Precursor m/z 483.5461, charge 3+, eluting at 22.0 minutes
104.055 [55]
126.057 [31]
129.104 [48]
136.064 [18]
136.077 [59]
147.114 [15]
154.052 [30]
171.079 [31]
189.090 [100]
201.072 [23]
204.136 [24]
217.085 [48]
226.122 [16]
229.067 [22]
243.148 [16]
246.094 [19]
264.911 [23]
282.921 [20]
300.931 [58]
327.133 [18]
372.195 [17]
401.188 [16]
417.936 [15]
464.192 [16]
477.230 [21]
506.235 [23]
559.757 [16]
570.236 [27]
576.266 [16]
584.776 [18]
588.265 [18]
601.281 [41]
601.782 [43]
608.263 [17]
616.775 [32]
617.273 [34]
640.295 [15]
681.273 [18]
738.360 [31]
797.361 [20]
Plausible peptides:
1. SENKEYQEM(+15.99)M(+15.99)K (almost certain)
PTMs: oxidation on M9 and oxidation on M10
Molecular formula: C58H93N15O24S2
Neutral mass: 1447.616 Da
Order not fixed by the main ion series: S1-E2, K4-E5, Y6-Q7, E8-M10
Matched peaks: 104.055 [imm. M] | 129.104 [y1-18] | 136.077 [imm. Y] | 147.114 [y1] | 189.090 [a2] | 217.085 [b2] | 372.195 [int. ENK] | 506.235 [y4-64] | 559.757 [y8^2] | 570.236 [y4] | 584.776 [y9-64^2] | 588.265 [b5] | 608.263 [y9-17^2] | 616.775 [y9^2] | 617.273 [y9^2 iso1] | 681.273 [y5-17] | 797.361 [y6-64]

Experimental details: The sample: material: bacterial cells; medium: meat simulation medium; time: exponential growth phase. Peptides were generated by digestion with trypsin. Spectra were recorded on Q Exactive HF-X using HCD fragmentation.